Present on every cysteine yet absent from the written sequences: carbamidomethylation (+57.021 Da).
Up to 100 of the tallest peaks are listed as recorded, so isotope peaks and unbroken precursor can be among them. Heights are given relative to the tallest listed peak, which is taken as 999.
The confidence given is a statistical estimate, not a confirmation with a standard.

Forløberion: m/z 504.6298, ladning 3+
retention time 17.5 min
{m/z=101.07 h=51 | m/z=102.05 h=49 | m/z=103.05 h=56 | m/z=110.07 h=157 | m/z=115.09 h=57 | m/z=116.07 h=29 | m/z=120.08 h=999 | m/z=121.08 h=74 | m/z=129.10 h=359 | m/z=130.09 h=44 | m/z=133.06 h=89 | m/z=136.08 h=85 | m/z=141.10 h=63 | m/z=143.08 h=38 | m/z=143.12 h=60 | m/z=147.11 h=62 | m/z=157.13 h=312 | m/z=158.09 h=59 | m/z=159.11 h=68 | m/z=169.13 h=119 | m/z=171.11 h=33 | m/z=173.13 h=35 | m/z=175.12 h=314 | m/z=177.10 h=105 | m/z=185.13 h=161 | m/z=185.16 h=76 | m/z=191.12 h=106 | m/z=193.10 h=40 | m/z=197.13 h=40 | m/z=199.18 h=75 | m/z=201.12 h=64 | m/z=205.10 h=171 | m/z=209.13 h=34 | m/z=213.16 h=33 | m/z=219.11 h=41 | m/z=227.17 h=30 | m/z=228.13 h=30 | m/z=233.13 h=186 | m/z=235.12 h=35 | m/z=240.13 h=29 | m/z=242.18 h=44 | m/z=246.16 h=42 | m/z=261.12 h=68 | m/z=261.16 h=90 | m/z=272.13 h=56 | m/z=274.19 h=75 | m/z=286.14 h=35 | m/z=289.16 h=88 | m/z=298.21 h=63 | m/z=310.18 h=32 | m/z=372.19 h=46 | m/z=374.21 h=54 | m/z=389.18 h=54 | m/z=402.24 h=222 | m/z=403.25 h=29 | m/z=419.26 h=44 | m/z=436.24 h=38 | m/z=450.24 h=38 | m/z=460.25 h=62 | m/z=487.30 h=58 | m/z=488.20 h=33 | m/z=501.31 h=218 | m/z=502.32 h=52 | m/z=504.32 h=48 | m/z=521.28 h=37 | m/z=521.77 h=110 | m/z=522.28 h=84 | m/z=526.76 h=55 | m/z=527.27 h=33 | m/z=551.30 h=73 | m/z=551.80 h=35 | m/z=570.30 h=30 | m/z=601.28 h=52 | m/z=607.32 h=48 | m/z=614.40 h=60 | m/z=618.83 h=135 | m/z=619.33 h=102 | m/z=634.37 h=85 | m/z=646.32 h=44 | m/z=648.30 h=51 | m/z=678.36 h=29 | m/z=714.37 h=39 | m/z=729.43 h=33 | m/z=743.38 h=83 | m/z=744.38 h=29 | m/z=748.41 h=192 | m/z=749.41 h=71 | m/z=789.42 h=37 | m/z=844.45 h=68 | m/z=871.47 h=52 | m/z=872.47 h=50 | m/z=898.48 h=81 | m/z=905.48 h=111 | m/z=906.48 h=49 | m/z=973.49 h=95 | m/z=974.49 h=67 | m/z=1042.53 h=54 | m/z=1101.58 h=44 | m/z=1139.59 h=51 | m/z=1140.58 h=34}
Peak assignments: 175.12 = y1 +R | 289.16 = y2 +N | 402.24 = y3 +I | 501.31 = y4 +V | 614.40 = y5 +I | 729.43 = y6 +D | 844.45 = y7 +D | 973.49 = y8 +E | 1101.58 = y9 +K | 551.30 = y9 2+ | 185.13 = b2 +AL | 298.21 = b3 +L | 898.48 = b8 | 158.09 = y1-NH3 | 272.13 = y2-NH3 | 157.13 = a2 | 488.20 = int(KEDD) | 102.05 = E immonium | 403.25 = y3 iso1 | 502.32 = y4 iso1 | 551.80 = y9 2+ iso1 | 974.49 = y8 iso1
Proposed peptide: ALLLKEDDIVINR
Confidence: near certain
Could also be: none
Mods: none
Molecular formula: C67H118N18O21
Theoretical neutral mass: 1510.8719 Da
Precursor error: -2.9 ppm
Share of listed intensity explained: 26%
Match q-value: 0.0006
Residues whose order the peaks leave open: A1-L2

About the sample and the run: Proteolytic enzyme: trypsin. Recorded with HCD fragmentation (instrument: Q Exactive HF).